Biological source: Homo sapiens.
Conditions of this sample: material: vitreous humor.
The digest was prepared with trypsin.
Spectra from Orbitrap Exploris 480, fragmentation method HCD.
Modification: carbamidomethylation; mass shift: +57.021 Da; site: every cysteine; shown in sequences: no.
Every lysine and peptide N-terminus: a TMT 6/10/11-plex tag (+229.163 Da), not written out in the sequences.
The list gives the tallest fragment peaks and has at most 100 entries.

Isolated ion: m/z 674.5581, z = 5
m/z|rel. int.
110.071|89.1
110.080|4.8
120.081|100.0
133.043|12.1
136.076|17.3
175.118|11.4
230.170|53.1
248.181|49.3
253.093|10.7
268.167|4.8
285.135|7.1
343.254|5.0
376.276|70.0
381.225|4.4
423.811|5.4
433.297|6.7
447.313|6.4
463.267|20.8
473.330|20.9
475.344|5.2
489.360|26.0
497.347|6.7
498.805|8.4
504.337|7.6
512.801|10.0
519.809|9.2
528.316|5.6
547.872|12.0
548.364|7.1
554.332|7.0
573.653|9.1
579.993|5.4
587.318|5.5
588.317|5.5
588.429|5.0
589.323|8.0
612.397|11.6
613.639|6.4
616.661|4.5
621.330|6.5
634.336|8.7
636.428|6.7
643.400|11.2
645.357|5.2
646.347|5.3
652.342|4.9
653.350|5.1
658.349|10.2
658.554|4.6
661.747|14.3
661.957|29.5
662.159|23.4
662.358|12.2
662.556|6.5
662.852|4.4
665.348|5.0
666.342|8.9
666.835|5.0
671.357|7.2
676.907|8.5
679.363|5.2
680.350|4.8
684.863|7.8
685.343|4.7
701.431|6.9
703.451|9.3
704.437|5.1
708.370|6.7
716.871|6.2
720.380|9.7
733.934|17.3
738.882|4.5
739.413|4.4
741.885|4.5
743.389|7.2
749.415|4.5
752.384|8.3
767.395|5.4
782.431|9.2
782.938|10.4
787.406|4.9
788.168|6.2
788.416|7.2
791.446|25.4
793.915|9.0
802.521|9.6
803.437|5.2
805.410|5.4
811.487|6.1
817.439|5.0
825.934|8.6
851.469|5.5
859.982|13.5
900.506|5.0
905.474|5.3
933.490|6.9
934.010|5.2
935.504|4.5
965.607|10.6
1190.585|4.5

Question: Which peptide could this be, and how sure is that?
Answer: VRPEVDVM[Oxidation]CTAFHDNEETFLKK
Certainty: 0.98
Other candidates: -

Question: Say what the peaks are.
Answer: immonium H at 110.071; immonium F at 120.081; immonium C(cam) at 133.043; whole tag at 230.170; y1 at 376.276; y3++ at 423.811; b6++ at 463.267; y4++ at 497.347; b7++ at 512.801; y5++ at 547.872; y10+++ at 573.653; y6++ at 612.397; y12+++ at 646.347; b9++ at 666.342; y7++ at 676.907; b10++ at 716.871; y8++ at 733.934; b11++ at 752.384; y9-H2O++ at 782.431; y9-NH3++ at 782.938; y9++ at 791.446; y10-NH3++ at 851.469; y10++ at 859.982

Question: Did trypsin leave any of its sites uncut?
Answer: 1, C-terminal to K21.

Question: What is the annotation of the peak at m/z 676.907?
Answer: The signal at m/z 676.907 is annotated y7++: the last 7 residues (EETFLKK), charge 2+.

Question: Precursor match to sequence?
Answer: We calculate m/z 674.5575, so the error is +0.8 ppm.

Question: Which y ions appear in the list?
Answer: y1, y3, y4, y5, y6, y7, y8, y9, y10 and y12.